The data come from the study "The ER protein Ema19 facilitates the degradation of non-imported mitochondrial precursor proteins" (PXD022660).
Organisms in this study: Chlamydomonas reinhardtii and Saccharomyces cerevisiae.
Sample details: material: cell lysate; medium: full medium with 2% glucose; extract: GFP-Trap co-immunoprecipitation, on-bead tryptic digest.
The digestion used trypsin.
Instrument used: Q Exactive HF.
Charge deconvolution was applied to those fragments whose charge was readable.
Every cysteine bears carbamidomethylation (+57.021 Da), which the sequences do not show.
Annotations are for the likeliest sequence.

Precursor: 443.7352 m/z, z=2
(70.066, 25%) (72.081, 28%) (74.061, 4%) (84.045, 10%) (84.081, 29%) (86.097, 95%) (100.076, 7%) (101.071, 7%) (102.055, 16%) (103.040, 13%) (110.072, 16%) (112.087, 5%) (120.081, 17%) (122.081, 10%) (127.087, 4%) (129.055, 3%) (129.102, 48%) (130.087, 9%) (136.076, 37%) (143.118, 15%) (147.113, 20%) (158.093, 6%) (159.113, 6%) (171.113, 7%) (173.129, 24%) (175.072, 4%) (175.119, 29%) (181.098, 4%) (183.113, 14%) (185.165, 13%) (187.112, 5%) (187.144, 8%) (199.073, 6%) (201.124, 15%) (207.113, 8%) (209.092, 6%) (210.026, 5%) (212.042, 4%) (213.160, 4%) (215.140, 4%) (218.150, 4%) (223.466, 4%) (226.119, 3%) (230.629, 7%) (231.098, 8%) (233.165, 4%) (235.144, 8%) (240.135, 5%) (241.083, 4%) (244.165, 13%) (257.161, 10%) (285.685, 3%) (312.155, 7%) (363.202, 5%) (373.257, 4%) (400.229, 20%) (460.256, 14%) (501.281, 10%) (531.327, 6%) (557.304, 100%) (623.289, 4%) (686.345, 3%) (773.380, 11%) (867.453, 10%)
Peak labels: [(175.12, "y1 +R"), (363.20, "y3 +TS"), (460.26, "y4 +P"), (230.63, "y4++"), (557.30, "y5 +P"), (686.35, "y6 +E"), (773.38, "y7 +S"), (201.12, "b2 +IS"), (158.09, "y1-NH3"), (183.11, "b2-H2O"), (312.16, "b3-H2O"), (173.13, "a2"), (70.07, "immonium P"), (74.06, "immonium T"), (84.05, "immonium E-H2O"), (86.10, "immonium L/I"), (102.06, "immonium E"), (112.09, "immonium R-NH3")]
Candidates, best first:
* ISEPPTSR (prob. 99%)
Theoretical neutral mass: 885.4556 Da
Precursor error: +0.3 ppm
Cleavages seen: 6 of 7
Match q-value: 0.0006
Observed mass: 885.456 Da
Residues the ladder does not order: T6-S7